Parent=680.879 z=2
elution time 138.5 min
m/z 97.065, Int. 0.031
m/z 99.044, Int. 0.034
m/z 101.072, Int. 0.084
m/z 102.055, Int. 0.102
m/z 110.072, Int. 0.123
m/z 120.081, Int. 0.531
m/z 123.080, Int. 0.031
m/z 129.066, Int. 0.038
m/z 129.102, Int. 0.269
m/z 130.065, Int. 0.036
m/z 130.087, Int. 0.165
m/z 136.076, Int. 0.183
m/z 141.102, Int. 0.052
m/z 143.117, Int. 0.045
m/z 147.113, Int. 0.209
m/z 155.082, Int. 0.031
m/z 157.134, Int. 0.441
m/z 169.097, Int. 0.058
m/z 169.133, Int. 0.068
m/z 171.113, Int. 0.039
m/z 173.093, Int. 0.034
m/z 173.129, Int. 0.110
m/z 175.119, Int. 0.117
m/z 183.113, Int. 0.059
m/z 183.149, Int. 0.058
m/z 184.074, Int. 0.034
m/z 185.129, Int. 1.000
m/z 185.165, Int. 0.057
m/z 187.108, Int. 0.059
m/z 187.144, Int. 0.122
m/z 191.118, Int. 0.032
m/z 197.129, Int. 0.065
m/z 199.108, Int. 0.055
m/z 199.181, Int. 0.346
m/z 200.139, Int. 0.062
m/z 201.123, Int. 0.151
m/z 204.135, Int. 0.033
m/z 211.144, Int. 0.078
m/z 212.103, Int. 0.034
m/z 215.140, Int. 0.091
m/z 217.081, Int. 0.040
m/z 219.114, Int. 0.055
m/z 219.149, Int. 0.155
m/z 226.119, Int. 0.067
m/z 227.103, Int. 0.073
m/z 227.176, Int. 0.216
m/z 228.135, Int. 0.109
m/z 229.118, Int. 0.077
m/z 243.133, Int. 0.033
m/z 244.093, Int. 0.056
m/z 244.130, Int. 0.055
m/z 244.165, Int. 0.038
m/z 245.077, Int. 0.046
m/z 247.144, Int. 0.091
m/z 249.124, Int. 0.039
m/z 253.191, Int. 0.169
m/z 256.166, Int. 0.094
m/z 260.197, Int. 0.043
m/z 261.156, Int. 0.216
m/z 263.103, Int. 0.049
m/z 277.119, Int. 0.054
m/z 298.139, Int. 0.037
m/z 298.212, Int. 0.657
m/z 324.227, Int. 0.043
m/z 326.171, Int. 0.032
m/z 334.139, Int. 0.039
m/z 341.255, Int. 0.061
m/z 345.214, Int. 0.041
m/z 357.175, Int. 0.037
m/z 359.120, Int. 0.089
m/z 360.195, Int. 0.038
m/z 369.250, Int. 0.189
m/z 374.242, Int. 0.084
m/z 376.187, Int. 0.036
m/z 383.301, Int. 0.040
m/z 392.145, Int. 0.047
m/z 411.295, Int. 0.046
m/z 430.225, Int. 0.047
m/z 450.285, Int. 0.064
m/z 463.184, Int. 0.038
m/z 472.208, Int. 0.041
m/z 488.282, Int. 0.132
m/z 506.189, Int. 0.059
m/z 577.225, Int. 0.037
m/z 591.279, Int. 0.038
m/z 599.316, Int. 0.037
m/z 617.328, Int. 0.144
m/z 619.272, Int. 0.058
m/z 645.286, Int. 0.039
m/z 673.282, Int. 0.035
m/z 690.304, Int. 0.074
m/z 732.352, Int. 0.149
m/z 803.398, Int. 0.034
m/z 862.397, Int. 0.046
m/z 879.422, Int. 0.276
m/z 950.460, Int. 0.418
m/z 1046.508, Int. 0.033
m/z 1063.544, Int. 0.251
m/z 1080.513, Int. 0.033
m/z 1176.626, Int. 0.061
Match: LAILAFDENLNK
Probability: 99%
Mods: none
Monoisotopic mass: 1359.7398 Da
Matched intensity: 65%
Measured neutral mass: 1359.743 Da
Residues whose order the peaks leave open: L1-A2
Annotated peaks: 102.055 is imm E; 120.081 is imm F; 129.102 is y(1)-H2O; 130.087 is y(1)-NH3; 147.113 is y(1); 157.134 is a(2); 185.129 is b(2); 191.118 is int. AF-CO; 199.181 is int. IL-CO; 200.139 is int. NL-CO; 217.081 is int. DE-CO; 219.114 is int. AF; 227.176 is int. IL; 228.135 is int. NL; 244.093 is int. EN; 244.130 is y(2)-NH3; 245.077 is int. DE; 261.156 is y(2); 263.103 is int. FD; 298.212 is b(3); 334.139 is int. AFD; 357.175 is int. ENL; 359.120 is int. DEN; 369.250 is int. AILA; 374.242 is y(3); 383.301 is a(4); 392.145 is int. FDE; 411.295 is b(4); 463.184 is int. AFDE; 472.208 is int. DENL; 488.282 is y(4); 506.189 is int. FDEN; 599.316 is y(5)-H2O; 617.328 is y(5); 732.352 is y(6); 862.397 is y(7)-NH3; 879.422 is y(7); 950.460 is y(8); 1046.508 is y(9)-NH3; 1063.544 is y(9); 1176.626 is y(10)

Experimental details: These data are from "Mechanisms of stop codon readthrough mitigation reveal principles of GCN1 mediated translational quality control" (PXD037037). The study covers Caenorhabditis elegans and Homo sapiens. The protease used was trypsin. These are HCD spectra acquired on Q Exactive HF.